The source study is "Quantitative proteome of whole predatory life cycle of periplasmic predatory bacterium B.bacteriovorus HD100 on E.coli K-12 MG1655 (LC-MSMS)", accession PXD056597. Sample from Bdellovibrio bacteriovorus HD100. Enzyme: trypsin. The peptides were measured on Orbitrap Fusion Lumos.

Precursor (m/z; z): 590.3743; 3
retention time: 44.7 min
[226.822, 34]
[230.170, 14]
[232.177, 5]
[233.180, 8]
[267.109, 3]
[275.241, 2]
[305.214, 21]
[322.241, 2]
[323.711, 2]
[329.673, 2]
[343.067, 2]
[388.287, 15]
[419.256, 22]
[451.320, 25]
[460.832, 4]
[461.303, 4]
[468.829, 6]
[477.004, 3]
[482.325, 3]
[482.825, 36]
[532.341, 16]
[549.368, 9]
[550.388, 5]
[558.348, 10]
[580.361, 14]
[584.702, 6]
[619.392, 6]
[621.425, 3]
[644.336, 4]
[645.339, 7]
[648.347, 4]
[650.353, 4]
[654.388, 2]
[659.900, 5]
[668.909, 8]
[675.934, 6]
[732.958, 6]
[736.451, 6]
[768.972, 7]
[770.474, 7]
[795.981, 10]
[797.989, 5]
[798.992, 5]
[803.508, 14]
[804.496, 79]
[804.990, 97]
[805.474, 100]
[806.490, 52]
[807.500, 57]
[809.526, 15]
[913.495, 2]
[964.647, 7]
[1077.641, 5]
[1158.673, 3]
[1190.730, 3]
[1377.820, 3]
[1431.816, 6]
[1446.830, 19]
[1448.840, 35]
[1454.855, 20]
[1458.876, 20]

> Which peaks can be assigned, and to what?
451.320 y1 +K[TMTpro], 580.361 y2 +E, 805.474 y4 +PQ, 619.392 y5²⁺ +K[TMTpro], 675.934 y6²⁺ +L, 419.256 b1 +[TMTpro]-N, 532.341 b2 +L, 964.647 b3 +K[TMTpro], 482.825 b3²⁺, 659.900 b6²⁺ +PQE, 584.702 p-NH3³⁺, 305.214 tag ion

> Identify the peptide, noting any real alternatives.
[TMTpro]-NLK[TMTpro]PQEK[TMTpro]
How sure: confident

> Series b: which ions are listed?
b1, b2, b3 and b6.

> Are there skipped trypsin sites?
Missed cleavages: none.

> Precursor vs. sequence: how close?
The expected m/z is 590.3749, making the error -1.0 ppm.

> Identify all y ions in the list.
y1, y2, y4, y5 and y6.